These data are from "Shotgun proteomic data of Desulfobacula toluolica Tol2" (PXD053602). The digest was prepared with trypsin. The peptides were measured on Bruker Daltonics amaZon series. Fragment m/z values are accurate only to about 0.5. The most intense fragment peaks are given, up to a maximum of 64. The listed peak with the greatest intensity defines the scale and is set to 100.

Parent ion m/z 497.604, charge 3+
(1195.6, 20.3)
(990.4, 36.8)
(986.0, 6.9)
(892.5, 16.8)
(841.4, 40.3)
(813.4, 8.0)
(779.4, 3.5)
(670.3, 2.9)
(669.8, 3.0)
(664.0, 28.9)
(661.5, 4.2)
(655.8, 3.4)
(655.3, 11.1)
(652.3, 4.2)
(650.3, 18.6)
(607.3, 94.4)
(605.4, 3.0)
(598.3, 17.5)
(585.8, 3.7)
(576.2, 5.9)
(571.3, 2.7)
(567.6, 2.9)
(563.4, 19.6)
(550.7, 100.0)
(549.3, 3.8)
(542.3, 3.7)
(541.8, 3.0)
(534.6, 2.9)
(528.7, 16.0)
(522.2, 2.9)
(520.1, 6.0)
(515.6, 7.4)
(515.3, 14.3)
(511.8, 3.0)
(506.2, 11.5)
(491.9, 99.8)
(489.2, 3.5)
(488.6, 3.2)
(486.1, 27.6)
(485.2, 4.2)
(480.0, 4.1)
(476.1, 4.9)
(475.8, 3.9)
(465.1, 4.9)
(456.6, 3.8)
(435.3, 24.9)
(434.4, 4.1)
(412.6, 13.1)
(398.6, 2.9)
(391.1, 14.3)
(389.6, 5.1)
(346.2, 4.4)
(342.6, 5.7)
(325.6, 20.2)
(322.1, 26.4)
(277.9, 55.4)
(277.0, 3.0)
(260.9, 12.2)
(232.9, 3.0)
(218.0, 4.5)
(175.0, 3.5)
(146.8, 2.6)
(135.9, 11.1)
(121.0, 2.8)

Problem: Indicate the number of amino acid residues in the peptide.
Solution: Residues: 13.

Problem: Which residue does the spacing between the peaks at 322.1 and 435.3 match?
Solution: The step is 113.2; leucine or isoleucine (L/I) has residue mass 113.1 and matches it.

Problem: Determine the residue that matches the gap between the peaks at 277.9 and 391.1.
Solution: Observed difference: 113.2. Matching residue: leucine or isoleucine (L/I). Residue mass: 113.1.

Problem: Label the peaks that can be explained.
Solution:
175.0  y1
277.9  b2
322.1  y2
325.6  y6^2
391.1  b3
412.6  b7-NH3^2 or b7-H2O^2
435.3  y3
489.2  y4-NH3
491.9  p-H2O^3
506.2  y4
515.3  y9^2
528.7  b10^2
541.8  y10-H2O^2
550.7  y10^2
563.4  y5
571.3  a5
576.2  b11-H2O^2
598.3  y11-H2O^2
607.3  y11^2
650.3  y6
655.3  y12-H2O^2
779.4  y7
841.4  b7
892.5  y8
1195.6  y11-H2O

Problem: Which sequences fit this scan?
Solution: YNIAHIESGAIFR, 0.99